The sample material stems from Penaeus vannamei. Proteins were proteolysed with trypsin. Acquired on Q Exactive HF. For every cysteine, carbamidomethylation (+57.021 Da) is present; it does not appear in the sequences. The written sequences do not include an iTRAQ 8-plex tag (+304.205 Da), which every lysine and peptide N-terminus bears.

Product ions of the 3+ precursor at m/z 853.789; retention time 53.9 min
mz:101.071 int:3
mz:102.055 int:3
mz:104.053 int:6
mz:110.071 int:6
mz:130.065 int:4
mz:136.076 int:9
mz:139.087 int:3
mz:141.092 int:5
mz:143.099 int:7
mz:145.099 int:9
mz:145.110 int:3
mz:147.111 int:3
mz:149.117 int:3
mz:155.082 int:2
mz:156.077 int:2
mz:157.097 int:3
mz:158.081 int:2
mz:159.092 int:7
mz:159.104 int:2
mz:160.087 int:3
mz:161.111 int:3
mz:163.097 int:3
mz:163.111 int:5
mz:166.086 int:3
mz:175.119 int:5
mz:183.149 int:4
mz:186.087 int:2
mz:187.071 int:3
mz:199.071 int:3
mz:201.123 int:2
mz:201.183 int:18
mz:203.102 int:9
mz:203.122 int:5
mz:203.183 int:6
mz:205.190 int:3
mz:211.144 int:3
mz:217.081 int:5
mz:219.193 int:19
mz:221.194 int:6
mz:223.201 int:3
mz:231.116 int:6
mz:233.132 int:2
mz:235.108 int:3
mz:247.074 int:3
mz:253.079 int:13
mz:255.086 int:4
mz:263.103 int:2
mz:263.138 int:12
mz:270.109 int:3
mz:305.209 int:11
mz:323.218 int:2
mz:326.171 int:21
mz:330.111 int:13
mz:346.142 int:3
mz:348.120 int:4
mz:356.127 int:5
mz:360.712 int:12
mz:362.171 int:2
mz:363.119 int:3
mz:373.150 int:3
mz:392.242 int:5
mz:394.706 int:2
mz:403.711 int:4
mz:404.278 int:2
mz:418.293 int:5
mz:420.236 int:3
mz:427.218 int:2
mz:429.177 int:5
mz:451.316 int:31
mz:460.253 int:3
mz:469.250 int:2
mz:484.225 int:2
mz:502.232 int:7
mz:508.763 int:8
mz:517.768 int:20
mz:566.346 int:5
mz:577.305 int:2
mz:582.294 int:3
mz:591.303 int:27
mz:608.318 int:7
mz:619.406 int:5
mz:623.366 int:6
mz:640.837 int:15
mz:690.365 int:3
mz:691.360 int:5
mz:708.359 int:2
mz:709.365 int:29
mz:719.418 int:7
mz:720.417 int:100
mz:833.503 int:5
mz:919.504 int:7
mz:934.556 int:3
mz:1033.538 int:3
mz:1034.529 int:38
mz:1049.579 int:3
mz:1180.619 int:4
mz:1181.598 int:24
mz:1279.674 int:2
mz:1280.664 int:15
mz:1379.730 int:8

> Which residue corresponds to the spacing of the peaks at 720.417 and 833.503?
Taking the difference yields 113.086, in agreement with leucine or isoleucine (L/I), residue mass 113.084.

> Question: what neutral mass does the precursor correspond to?
Applying (m/z − 1.00728) × 3 yields 2558.345 Da.

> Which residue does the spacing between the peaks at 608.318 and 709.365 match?
The step is 101.047; threonine (T) has residue mass 101.048 and matches it.

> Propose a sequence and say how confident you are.
SSETPIDFVVMDTIPGDK (prob. 0.99)

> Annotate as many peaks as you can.
immonium E 102.055, immonium M 104.053, int PG 155.082, int PI-CO 183.149, int SE-H2O 199.071, int VM-CO 203.122, int PI 211.144, int SE 217.081, int VM 231.116, int DF-CO 235.108, int MD 247.074, int DF 263.103, int PGD 270.109, int PID 326.171, int MDT-H2O 330.111, int VMD 346.142, int MDT 348.120, y4++ 360.712, int DFV 362.171, b1 392.242, int TPID 427.218, y1 451.316, y2 566.346, y8-NH3++ 582.294, b3 608.318, y3 623.366, b4-H2O 691.360, b4 709.365, y4 720.417, y5 833.503, b6 919.504, y6 934.556, b7 1034.529, y7 1049.579, y8 1180.619, b8 1181.598, y9 1279.674, b9 1280.664, b10 1379.730

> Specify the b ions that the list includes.
b1, b3, b4, b6, b7, b8, b9 and b10.

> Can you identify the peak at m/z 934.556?
That peak, m/z 934.556, is y6: the last 6 residues (TIPGDK), charge 1+.

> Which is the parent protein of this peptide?
Pellino (X2CT75), residues 124 to 141; it is shared, with other genes numbering 1.

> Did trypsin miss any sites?
Missed sites: 0.